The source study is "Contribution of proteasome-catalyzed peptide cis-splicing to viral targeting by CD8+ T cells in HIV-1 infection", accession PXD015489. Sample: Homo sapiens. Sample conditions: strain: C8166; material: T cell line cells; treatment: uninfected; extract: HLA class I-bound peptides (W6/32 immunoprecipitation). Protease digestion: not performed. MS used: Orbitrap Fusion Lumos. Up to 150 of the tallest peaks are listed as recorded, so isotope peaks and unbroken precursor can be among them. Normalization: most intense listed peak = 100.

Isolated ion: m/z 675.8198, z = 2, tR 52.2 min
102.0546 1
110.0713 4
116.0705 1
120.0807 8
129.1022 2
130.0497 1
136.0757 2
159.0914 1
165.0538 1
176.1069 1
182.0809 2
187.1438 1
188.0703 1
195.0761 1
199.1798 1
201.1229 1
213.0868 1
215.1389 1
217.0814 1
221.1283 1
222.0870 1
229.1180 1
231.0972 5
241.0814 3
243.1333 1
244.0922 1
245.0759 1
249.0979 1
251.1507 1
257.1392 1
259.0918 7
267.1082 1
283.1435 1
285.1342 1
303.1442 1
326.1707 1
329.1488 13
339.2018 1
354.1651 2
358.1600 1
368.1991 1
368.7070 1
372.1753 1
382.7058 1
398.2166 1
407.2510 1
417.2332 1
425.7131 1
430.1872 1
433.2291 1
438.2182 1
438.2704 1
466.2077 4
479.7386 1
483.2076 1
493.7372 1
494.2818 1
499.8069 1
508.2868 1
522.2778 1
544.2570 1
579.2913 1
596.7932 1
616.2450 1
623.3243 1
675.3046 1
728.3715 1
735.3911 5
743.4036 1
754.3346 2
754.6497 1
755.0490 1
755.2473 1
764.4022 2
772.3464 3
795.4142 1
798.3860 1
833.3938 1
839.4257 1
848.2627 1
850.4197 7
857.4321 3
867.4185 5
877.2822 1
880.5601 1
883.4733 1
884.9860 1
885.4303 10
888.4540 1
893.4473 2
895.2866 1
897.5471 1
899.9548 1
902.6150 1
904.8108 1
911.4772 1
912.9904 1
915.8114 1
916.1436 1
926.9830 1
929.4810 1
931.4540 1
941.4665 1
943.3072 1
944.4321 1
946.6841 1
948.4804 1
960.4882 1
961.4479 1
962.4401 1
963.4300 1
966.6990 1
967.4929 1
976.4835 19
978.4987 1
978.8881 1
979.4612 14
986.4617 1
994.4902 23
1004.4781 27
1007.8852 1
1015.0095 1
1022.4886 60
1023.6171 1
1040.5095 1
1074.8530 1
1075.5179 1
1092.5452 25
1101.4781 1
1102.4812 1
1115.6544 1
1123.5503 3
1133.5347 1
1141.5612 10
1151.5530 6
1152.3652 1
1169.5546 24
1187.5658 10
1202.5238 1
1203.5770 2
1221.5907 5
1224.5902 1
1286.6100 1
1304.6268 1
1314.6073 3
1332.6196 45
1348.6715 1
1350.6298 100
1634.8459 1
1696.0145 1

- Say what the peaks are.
  102.05 = a1, 110.07 = imm H, 120.08 = imm F, 136.08 = imm Y, 182.08 = y1, 215.14 = internal EL-CO, 217.08 = internal ED-CO, 231.10 = a2, 241.08 = b2-H2O, 243.13 = internal EL, 245.08 = internal ED, 251.15 = internal LH, 257.14 = internal HF-CO, 259.09 = b2, 285.13 = internal HF, 329.15 = y2, 354.17 = b3-H2O, 358.16 = internal LED, 368.20 = y5++, 372.18 = b3, 398.22 = internal LHF, 407.25 = internal RLH, 425.71 = y6++, 466.21 = y3, 483.21 = b4-H2O, 522.28 = internal DRLH, 579.29 = y4, 616.25 = b5, 735.39 = y5, 754.33 = b6-H2O, 772.35 = b6, 833.39 = y6-NH3, 850.42 = y6, 857.43 = a7, 867.42 = b7-H2O, 885.43 = b7, 961.45 = y7-H2O, 962.44 = y7-NH3, 979.46 = y7, 994.49 = a8, 1004.48 = b8-H2O, 1022.49 = b8, 1075.52 = y8-NH3, 1092.55 = y8, 1141.56 = a9, 1151.55 = b9-H2O, 1169.55 = b9, 1203.58 = y9-H2O, 1221.59 = y9, 1350.63 = p

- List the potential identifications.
  EELEDRLHFY - confident, 99%
Probably mixed in: FTDEEGYGRYL (2+, m/z 675.30): 508.29 = y4, 728.37 = y6, 986.46 = y8, 1101.48 = y9, 1202.52 = y10